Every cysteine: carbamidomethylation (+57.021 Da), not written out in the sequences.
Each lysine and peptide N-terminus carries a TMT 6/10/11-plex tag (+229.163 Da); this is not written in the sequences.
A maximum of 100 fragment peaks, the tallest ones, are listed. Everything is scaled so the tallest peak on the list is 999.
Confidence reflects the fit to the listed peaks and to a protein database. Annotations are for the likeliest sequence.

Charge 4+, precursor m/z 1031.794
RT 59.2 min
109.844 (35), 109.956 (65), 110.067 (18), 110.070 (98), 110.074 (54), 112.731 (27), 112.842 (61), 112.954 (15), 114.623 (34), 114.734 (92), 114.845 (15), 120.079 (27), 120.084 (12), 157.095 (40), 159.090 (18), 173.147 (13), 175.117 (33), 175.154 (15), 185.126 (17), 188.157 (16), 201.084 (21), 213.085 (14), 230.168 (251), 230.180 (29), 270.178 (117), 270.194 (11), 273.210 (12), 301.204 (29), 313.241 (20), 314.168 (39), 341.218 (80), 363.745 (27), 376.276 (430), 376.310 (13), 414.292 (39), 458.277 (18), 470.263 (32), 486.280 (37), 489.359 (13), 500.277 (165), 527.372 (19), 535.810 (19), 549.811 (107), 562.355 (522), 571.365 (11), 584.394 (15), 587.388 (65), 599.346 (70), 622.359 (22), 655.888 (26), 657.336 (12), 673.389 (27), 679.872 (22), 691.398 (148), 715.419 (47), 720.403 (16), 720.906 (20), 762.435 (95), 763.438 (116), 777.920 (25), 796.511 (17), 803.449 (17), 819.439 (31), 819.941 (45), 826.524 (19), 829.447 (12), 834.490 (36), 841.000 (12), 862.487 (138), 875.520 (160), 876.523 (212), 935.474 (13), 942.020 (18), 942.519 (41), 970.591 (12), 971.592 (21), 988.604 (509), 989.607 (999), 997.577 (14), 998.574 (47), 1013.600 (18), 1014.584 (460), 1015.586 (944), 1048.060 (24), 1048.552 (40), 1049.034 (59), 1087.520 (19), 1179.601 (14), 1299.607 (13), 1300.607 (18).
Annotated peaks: {"y1": 175.117, "y5": 587.388, "y11^2": 622.359, "y12^2": 679.872, "y18^2": 935.474, "b2": 458.277, "b3": 571.365, "b5": 715.419, "b6": 862.487, "b7^2": 500.277, "b8^2": 549.811, "b9^2": 599.346, "b10^2": 655.888, "b11^2": 720.403, "b12^2": 777.920, "y2-H2O": 270.194, "b13-H2O^2": 819.439, "a6": 834.490, "imm H": 110.070, "imm F": 120.079, "b11^2 iso1": 720.906, "b13-H2O^2 iso1": 819.941}
Candidate sequences: {"EVLSGFHVVLEDTLLFPEGGGQPDDRGTINDISVLR": "90%"}
Intensity explained: 14% | Backbone bonds with an ion: 15 of 35 | Residues the ladder does not order: E1-V2, S4-G5, T13-E18, G19-D24, R26-D31, I32-L35

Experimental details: Sample origin: Mus musculus. Experimental condition: strain: C57BL/6 background; material: tibialis anterior muscle; health: mixed: healthy and Duchenne muscular dystrophy models; multiplexed genotypes: wild type, mdx, mdx52 (3 mice each); fraction: IEF fraction 21. The peptides result from digestion with trypsin. Data were collected with HCD fragmentation on Q Exactive.